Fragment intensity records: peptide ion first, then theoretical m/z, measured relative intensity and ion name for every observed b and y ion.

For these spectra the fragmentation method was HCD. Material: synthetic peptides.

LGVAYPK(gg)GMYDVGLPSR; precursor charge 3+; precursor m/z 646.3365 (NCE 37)
171.11[31] [b2+] | 175.12[41] [y1+] | 180.11[3] [y3++] | 270.18[33] [b3+] | 341.22[9] [b4+] |
359.20[63] [y3+] | 472.29[13] [y4+] | 504.28[10] [b5+] | 529.31[100] [y5+] | 628.38[81] [y6+] |
668.84[5] [y11++] | 717.36[75] [y12++] | 743.40[37] [y7+] | 843.47[4] [b7+] | 906.47[34] [y8+] |
1031.53[4] [b9+] | 1037.51[14] [y9+] | 1094.53[78] [y10+] | 1336.67[17] [y11+] | 1433.72[17] [y12+]

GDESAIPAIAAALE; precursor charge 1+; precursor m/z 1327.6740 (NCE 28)
302.10[4] [b3+] | 460.17[26] [b5+] | 573.25[31] [b6+] | 741.34[25] [b8+] | 755.43[100] [y8+] |
854.43[28] [b9+] | 925.46[16] [b10+] | 996.50[20] [b11+] | 1067.54[22] [b12+] | 1180.62[7] [b13+]

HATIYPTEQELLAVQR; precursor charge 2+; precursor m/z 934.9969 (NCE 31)
175.12[3] [y1+] | 209.10[60] [b2+] | 303.18[2] [y2+] | 310.15[18] [b3+] | 402.25[2] [y3+] |
423.24[16] [b4+] | 473.28[4] [y4+] | 586.30[16] [b5+] | 642.35[4] [y11++] | 699.45[6] [y6+] |
723.88[3] [y12++] | 828.49[3] [y7+] | 956.55[8] [y8+] | 1085.59[3] [y9+] | 1170.54[1] [b10+] |
1186.64[6] [y10+] | 1283.70[100] [y11+] | 1396.71[1] [b12+] | 1446.76[43] [y12+] | 1559.84[15] [y13+] |
1660.89[31] [y14+] | 1731.93[7] [y15+]

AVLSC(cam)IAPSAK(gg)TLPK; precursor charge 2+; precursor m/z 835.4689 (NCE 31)
147.11[2] [y1+] | 171.11[17] [b2+] | 244.17[16] [y2+] | 284.20[12] [b3+] | 357.25[3] [y3+] |
371.23[8] [b4+] | 458.30[3] [y4+] | 478.28[4] [y8++] | 513.80[2] [y9++] | 531.26[9] [b5+] |
644.34[5] [b6+] | 650.36[4] [y11++] | 693.87[3] [y12++] | 700.44[5] [y5+] | 715.38[3] [b7+] |
750.42[2] [y13++] | 771.47[3] [y6+] | 858.50[4] [y7+] | 955.56[100] [y8+] | 1026.59[67] [y9+] |
1139.68[22] [y10+] | 1299.71[11] [y11+] | 1386.74[15] [y12+] | 1499.83[2] [y13+]